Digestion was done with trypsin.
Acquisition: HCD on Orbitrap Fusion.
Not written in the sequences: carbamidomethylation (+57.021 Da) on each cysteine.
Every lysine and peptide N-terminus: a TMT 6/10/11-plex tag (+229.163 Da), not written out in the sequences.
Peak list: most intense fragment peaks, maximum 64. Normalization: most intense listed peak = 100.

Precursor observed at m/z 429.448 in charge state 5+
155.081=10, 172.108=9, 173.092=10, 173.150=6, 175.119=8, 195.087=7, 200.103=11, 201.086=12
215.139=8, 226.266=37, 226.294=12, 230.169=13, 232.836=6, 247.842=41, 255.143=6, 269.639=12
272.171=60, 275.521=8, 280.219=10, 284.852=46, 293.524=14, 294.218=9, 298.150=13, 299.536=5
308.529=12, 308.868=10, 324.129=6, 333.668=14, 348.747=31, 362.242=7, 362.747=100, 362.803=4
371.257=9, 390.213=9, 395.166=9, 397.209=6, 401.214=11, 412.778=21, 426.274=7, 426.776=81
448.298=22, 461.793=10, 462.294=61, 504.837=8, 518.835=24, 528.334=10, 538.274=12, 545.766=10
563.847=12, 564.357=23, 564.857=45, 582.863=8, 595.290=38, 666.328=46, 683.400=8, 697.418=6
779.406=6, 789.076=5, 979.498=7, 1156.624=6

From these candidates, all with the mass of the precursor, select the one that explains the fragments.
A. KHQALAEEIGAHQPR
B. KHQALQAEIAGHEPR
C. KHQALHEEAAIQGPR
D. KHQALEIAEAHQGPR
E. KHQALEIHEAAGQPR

B, peptide KHQALQAEIAGHEPR. Ion matches (b and y): 10 for A, 20 for B, 9 for C, 9 for D and 9 for E.

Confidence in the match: 0.99
Peaks accounted for: 362.747 is b2++, 426.776 is b3++, 462.294 is b4++, 272.171 is y2+, 666.328 is y6+, 284.852 is b3+++, 595.290 is y5+, 518.835 is b5++, 333.668 is y6++, 230.169 is cleaved tag, 298.150 is y5++, 538.274 is y4+, 308.529 is b4+++, 269.639 is y4++, 201.086 is int AE, 200.103 is int QA, 401.214 is y3+, 545.766 is y10-NH3++, 173.092 is int AE-CO, 172.108 is int QA-CO, 395.166 is int AGHE, 294.218 is b1++, 390.213 is y7++, 175.119 is y1+, 582.863 is b6++, 195.087 is int GH, 979.498 is y9+, 255.143 is y2-NH3+, 324.129 is int GHE, 779.406 is y7+